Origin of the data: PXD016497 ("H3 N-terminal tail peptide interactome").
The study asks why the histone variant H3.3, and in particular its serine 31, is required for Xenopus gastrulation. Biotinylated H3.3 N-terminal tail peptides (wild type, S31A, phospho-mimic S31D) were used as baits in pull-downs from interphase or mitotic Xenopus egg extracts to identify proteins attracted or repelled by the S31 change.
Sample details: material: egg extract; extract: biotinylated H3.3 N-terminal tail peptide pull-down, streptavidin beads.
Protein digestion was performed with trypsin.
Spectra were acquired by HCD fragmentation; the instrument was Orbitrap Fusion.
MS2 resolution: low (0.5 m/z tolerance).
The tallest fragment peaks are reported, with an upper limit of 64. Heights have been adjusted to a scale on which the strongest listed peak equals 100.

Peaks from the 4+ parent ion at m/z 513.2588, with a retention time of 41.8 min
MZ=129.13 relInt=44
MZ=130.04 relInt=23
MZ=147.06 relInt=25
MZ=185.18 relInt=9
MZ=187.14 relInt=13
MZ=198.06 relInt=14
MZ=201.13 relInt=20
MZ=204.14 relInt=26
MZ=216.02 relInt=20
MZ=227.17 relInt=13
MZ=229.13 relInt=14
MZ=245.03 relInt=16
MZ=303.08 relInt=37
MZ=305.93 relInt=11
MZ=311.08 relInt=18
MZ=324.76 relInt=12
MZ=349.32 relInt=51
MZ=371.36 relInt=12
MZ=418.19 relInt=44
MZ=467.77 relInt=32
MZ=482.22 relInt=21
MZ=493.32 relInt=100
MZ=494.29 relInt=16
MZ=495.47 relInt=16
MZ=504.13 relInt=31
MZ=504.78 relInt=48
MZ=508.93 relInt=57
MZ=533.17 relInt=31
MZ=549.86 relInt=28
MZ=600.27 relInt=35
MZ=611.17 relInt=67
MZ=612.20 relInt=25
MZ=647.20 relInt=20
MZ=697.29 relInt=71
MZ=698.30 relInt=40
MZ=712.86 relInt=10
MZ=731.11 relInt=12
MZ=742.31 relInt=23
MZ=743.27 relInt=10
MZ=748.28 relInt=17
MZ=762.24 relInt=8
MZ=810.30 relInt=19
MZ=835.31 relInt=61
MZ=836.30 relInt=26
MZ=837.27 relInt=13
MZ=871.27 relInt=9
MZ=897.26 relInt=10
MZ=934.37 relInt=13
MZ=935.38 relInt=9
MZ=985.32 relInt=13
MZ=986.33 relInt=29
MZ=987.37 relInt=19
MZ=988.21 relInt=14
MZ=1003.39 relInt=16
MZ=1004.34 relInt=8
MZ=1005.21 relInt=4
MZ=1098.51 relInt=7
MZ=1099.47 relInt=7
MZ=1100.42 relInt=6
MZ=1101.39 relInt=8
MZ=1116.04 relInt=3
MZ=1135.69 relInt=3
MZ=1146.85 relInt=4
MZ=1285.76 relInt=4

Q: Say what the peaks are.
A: 147.06 = y1+ +K, 204.14 = y2+ +G, 303.08 = y3+ +V, 418.19 = y4+ +D, 533.17 = y5+ +D, 748.28 = y7+ +SK, 835.31 = y8+ +S, 934.37 = y9+ +V, 467.77 = y9++, 1003.39 = b8+, 129.13 = y1-H2O+, 187.14 = y2-NH3+, 482.22 = b4-NH3+, 742.31 = b6-NH3+, 871.27 = b7-NH3+, 985.32 = b8-H2O+, 986.33 = b8-NH3+, 1098.51 = b9-H2O+, 549.86 = b9-H2O++, 508.93 = prec-H2O++++, 743.27 = b6-NH3+ isotope, 836.30 = y8+ isotope, 935.38 = y9+ isotope, 987.37 = b8-NH3+ isotope, 1004.34 = b8+ isotope

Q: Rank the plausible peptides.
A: QLRTEMEDLVSSKDDVGK
Match confidence: 99%

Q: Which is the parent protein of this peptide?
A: Myosin-9 (myh9.L, O93522), residues 1501 to 1518; the same sequence is also encoded elsewhere (other genes: 2).

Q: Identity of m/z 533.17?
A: Peak m/z 533.17 -> y5+: the last 5 residues (DDVGK), charge 1+.

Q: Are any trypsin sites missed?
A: The peptide has 2, after R3 and K13.

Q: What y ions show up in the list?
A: y1, y2, y3, y4, y5, y7, y8 and y9.